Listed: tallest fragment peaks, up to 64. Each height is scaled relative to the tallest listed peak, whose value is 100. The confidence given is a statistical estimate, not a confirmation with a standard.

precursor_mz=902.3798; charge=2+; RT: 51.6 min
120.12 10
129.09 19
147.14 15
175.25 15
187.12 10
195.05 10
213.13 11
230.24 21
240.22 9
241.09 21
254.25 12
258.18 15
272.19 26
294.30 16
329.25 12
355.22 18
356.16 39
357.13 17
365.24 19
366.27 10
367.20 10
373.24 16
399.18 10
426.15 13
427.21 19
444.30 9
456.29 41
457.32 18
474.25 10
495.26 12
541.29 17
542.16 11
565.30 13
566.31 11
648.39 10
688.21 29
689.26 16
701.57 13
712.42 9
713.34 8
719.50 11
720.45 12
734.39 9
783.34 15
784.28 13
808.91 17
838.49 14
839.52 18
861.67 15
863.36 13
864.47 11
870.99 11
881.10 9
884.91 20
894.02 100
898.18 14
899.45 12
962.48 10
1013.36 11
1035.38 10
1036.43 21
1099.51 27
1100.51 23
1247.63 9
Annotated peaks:
147.14	y1
294.30	y2
365.24	y3
565.30	y5
712.42	y6
783.34	y7
1099.51	y10
838.49	y15++
258.18	b2
373.24	b3
444.30	b4
129.09	y1-H2O
240.22	b2-H2O
241.09	b2-NH3
355.22	b3-H2O
356.16	b3-NH3
426.15	b4-H2O
427.21	b4-NH3
541.29	b5-NH3
688.21	b6-NH3
230.24	a2
120.12	imm F
689.26	b6-NH3 isotope
1100.51	y10 isotope
ID: QEDANFSNN[+0.9840]AM[+15.9949]AEAFK 0.50 / QEDAN[+0.9840]FSNNAM[+15.9949]AEAFK 0.15 / QEDANFSN[+0.9840]NAM[+15.9949]AEAFK 0.05
Precursor neutral mass: 1802.745 Da

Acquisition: Sample details: organism: Salmonella enterica serovar Typhimurium; material: cells; medium: M9CA medium with glucose. Enzyme used for proteolysis: trypsin. The mass spectrometer used for acquisition was Orbitrap Fusion Lumos. Fragment m/z values are accurate only to about 0.5.